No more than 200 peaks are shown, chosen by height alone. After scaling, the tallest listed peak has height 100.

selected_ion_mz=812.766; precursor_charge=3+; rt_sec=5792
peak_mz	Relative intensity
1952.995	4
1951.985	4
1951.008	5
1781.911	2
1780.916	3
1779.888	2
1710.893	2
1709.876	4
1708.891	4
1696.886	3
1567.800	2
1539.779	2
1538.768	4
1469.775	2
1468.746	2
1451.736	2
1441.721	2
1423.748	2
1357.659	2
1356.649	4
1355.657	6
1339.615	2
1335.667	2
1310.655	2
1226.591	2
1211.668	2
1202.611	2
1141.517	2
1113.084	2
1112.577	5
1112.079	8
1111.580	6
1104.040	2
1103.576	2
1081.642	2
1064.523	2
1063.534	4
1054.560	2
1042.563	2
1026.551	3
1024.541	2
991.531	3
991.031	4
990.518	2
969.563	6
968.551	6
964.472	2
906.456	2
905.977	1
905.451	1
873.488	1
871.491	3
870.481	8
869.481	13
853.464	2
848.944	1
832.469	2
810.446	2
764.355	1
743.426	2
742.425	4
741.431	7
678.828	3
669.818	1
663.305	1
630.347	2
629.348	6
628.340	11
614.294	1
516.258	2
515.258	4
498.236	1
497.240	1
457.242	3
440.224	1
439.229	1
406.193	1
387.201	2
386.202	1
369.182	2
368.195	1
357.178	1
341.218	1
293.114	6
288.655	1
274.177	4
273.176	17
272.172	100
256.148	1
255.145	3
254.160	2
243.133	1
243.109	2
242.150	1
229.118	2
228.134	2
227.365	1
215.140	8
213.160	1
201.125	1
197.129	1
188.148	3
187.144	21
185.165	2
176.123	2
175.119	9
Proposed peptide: TLGNAGIDLSVYELVQLIQDPR + a sodium ion in place of a proton (+21.982 Da) (site open)
P(correct): 45%
Close rivals: TLGNAGIDLSVYELVQIIQDPR, carrying a sodium ion in place of a proton (+21.982 Da) at an undetermined site 45%
These differ only by I and L, which have the same mass.
Precursor neutral mass: 2435.276 Da
Matched peaks for the leading candidate:
  175.119 y1
  272.172 y2
  387.201 y3
  515.258 y4
  628.340 y5
  741.431 y6
  869.481 y7
  968.551 y8
  1081.642 y9
  990.518 y17^2
  1111.580 y20^2
  215.140 b2
  386.202 b4
  457.242 b5
  764.355 b8
  964.472 b10
  1063.534 b11
  1226.591 b12
  1355.657 b13
  1468.746 b14
  1567.800 b15
  254.160 y2-18
  255.145 y2-17
  498.236 y4-17
  197.129 b2-18
  368.195 b4-18
  369.182 b4-17
  439.229 b5-18
  497.240 b6-17
  187.144 a2
  185.165 internal LV-28
  201.125 internal LS
  213.160 internal LV
  228.134 internal VQ
  242.150 internal QL
  243.109 internal GNA
  243.133 internal EL
  293.114 internal YE
  341.218 internal LVQ
  357.178 internal IQD
  176.123 y1+i
  188.148 a2+i
  256.148 y2-17+i
  273.176 y2+i
  274.177 y2+2i
  516.258 y4+i
  629.348 y5+i
  630.347 y5+2i
  870.481 y7+i
  871.491 y7+2i
  969.563 y8+i
  1112.079 y20^2+i
  1112.577 y20^2+2i
  1113.084 y20^2+3i
  1356.649 b13+i
  1357.659 b13+2i

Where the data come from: The digesting enzyme was trypsin. Fragmented by HCD.